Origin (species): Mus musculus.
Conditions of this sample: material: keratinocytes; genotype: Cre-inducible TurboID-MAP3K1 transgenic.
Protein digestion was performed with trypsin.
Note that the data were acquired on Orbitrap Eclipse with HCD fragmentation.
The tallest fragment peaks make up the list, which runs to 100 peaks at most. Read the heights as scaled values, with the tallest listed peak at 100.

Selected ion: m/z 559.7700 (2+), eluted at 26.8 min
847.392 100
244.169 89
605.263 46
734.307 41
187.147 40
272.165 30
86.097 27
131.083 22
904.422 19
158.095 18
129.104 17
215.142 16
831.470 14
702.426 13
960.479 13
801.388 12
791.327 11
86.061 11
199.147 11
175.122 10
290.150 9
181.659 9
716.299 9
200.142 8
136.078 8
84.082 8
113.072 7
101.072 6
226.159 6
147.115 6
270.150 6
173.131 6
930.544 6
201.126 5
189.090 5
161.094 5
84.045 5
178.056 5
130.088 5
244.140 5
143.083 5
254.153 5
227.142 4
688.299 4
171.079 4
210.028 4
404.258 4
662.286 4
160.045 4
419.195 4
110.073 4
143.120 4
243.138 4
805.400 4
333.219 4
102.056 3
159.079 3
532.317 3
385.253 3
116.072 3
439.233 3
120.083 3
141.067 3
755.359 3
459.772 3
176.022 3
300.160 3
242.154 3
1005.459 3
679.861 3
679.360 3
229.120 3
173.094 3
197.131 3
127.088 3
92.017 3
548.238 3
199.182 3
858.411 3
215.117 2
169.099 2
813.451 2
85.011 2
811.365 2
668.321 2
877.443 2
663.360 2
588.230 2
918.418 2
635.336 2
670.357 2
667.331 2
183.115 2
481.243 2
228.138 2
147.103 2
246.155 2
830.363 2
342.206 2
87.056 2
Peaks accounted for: 847.392 -> y7; 244.169 -> a2; 272.165 -> b2; 86.097 -> imm L/I; 131.083 -> a1; 158.095 -> y1-17; 960.479 -> y8; 175.122 -> y1; 290.150 -> y2; 84.045 -> imm E-18; 254.153 -> b2-18; 102.056 -> imm E; 159.079 -> b1; 300.160 -> int ALD; 830.363 -> y7-17
Leading candidate: (+57.02)-TLDEEALDR
P(correct): 80%
Also possible: other - 20%
Observed mass: 1117.525 Da